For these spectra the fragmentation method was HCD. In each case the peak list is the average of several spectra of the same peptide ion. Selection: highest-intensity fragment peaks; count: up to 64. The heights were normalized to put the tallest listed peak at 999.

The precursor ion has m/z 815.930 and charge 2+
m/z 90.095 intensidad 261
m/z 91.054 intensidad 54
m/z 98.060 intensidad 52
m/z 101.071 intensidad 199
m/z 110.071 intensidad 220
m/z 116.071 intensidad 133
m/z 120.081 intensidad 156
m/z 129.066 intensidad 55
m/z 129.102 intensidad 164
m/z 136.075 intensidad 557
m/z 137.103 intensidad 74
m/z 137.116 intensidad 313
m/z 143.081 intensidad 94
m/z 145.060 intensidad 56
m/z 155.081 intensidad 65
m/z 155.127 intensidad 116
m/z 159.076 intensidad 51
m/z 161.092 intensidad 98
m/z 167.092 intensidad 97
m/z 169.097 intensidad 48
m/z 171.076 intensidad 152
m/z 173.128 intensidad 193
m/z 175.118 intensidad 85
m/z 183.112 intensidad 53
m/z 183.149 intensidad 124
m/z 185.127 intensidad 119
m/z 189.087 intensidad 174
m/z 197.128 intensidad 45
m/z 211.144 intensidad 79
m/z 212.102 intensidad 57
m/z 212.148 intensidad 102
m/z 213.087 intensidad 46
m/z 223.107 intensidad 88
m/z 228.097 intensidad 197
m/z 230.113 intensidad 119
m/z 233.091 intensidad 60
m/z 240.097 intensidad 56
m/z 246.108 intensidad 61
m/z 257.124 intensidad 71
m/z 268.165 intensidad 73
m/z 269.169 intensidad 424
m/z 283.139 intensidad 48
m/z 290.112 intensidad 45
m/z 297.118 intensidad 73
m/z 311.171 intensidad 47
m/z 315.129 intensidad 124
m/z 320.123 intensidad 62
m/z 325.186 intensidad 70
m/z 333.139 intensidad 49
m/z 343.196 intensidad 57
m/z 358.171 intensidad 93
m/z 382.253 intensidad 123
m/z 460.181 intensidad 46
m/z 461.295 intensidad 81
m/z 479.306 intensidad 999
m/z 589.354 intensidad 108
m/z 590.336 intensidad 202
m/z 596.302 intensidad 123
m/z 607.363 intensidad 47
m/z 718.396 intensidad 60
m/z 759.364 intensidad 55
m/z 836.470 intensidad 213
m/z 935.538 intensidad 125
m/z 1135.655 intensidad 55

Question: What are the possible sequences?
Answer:
  STGSYSLVTQQPLGGK(+8) [almost certain]

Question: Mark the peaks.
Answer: 479.306 (y5); 136.075 (immonium Y); 269.169 (y3); 137.116 (y1-H2O); 836.470 (y8); 590.336 (y6-NH3); 101.071 (immonium Q); 228.097 (b3-H2O); 189.087 (b2); 171.076 (b2-H2O); 935.538 (y9); 183.149 (int(PL-CO)); 315.129 (b4-H2O); 382.253 (y4); 230.113 (int(TQ)); 155.127 (y1); 212.148 (y2); 161.092 (a2); 358.171 (int(TQQ)); 211.144 (int(PL)); 268.165 (int(PLG)); 257.124 (int(QQ)); 325.186 (int(PLGG)); 246.108 (b3); 718.396 (y7-NH3); 212.102 (int(TQ-H2O)); 145.060 (int(GS)); 1135.655 (y11); 159.076 (int(TG)); 333.139 (b4); 607.363 (y6)

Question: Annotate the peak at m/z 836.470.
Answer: m/z 836.470 = y8; the last 8 residues (TQQPLGGK), charge 1+.

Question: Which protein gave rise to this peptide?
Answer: DNA-directed RNA polymerase subunit beta (rpoB, P0A8V2), residues 1247 to 1262.

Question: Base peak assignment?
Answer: The ion y5 gives the peak at m/z 479.306; it corresponds to the last 5 residues (PLGGK), charge 1+.